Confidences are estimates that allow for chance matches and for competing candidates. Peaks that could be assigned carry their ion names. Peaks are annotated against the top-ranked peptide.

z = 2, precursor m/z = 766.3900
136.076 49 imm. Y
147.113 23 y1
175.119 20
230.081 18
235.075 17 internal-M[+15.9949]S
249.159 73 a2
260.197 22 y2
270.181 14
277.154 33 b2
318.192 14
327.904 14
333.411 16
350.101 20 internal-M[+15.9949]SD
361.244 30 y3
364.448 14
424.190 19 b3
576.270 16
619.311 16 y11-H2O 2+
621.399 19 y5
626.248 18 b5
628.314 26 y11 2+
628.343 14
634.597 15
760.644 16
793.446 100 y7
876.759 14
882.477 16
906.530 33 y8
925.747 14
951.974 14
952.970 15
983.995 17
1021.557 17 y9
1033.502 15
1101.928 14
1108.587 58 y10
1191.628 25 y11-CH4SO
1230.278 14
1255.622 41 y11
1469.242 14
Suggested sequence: LYM[+15.9949]SDIGDFLTIK
Posterior probability: 99%
Molecular formula: C70H110N14O22S; Mass error: +1.0 ppm; Protein match: Phosphoglycolate phosphatase (CHLRE_10g438100v5, A8IG47); Taxon: Chlamydomonas reinhardtii; Observed mass: 1530.765 Da; Order taken from the database: L1-Y2, G7-D8, F9-L10

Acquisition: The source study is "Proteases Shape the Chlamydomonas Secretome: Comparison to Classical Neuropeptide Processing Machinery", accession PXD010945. Source organism: Chlamydomonas reinhardtii. The peptides result from digestion with trypsin. The instrument used was Orbitrap Fusion.